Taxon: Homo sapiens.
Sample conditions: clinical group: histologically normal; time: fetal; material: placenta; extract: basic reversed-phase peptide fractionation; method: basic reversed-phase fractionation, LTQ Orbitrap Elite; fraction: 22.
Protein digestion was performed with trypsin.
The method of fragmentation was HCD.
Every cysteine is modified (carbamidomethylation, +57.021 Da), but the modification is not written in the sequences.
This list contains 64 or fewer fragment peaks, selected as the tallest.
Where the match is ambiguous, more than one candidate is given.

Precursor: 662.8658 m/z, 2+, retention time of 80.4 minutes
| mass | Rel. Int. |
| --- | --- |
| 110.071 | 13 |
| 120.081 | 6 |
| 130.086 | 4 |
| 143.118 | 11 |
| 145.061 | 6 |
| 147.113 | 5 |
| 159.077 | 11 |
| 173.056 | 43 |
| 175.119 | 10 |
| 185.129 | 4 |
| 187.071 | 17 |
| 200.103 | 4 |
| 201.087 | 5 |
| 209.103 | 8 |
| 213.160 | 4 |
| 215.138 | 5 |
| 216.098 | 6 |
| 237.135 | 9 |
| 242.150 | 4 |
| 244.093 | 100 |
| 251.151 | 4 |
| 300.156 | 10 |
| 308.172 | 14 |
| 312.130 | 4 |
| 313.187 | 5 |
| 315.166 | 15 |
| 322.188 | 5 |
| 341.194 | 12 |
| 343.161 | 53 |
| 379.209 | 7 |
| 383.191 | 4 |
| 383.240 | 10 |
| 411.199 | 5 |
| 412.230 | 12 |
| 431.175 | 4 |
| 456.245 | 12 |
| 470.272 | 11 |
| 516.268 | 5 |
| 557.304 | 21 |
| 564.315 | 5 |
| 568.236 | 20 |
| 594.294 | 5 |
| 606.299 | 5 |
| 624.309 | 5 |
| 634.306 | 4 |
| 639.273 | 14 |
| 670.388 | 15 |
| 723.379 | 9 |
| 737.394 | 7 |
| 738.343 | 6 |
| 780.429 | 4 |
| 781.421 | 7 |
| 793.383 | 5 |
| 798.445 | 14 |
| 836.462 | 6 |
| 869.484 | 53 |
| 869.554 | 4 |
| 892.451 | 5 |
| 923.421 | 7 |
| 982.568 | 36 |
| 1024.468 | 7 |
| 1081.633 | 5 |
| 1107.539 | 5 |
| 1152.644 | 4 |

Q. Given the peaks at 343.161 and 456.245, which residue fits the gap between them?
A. A gap of 113.084 fits leucine or isoleucine (L/I), residue mass 113.084.

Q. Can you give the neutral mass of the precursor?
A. Take the m/z, subtract 1.00728, multiply what remains by 2, and you get 1323.717 Da.

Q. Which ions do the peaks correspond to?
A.
147.113: y1 +K
383.240: y3 +HV
470.272: y4 +S
557.304: y5 +S
670.388: y6 +I
798.445: y7 +Q
869.484: y8 +A
982.568: y9 +I
1081.633: y10 +V
173.056: b1 +[Carbamyl]-E
244.093: b2 +A
343.161: b3 +V
456.245: b4 +I
130.086: y1-NH3
780.429: y7-H2O
781.421: y7-NH3
145.061: a1
216.098: a2
315.166: a3
185.129: int IA
200.103: int AQ
213.160: int VI
237.135: int HV
242.150: int QI
312.130: int SSH
313.187: int IAQ
411.199: int SSHV
110.071: immonium H

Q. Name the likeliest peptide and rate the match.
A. [Carbamyl]-EAVIAQISSHVK (confidence 0.99)

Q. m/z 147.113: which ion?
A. The peak at m/z 147.113 is y1: the last residue (K), charge 1+.

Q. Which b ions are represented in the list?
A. b1, b2, b3 and b4.